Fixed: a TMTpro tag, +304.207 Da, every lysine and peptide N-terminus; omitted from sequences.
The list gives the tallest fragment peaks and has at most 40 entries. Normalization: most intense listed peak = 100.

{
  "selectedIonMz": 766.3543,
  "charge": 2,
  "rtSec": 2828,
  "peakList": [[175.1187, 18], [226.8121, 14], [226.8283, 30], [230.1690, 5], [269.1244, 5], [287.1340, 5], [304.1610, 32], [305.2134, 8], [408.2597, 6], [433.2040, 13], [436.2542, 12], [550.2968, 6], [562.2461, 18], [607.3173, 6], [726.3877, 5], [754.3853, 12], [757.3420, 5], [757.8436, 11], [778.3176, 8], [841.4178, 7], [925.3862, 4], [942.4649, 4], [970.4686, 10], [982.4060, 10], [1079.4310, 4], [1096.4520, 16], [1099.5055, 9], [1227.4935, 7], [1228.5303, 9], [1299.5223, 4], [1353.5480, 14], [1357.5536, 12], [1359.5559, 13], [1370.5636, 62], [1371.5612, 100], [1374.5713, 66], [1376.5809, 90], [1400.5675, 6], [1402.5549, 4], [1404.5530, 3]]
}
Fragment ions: 175.1187 [y(1)]; 287.1340 [y(2)-NH3]; 304.1610 [y(2)]; 305.2134 [whole tag]; 408.2597 [a(1)]; 433.2040 [y(3)]; 436.2542 [b(1)]; 550.2968 [b(2)]; 562.2461 [y(4)]; 607.3173 [b(3)]; 726.3877 [a(4)]; 754.3853 [b(4)]; 757.3420 [precursor-H2O^2]; 757.8436 [precursor-NH3^2]; 778.3176 [y(6)]; 841.4178 [b(5)]; 925.3862 [y(7)]; 942.4649 [a(6)]; 970.4686 [b(6)]; 982.4060 [y(8)]; 1079.4310 [y(9)-NH3]; 1096.4520 [y(9)]; 1099.5055 [b(7)]
Candidate: MNGFSEEEER
Estimated confidence: 99%
Chemical formula: C57[13C]7H99N15[15N]2O24S
Calculated monoisotopic mass: 1530.6945 Da
Precursor mass error: -0.3 ppm
Intensity explained: 34%
Bonds covered: 9 of 9
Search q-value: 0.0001
Species: Bdellovibrio bacteriovorus
Stretches of unproven order: none

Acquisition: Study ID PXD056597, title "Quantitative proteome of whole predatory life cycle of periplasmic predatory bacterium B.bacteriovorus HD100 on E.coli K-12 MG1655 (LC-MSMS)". The sample comes from Bdellovibrio bacteriovorus HD100. Sample details: strain: HD100 and K-12 MG1655; material: cell pellet; genotype: wild type; medium: Ca/HEPES buffer. Proteolysis: trypsin. Measured on Orbitrap Fusion Lumos.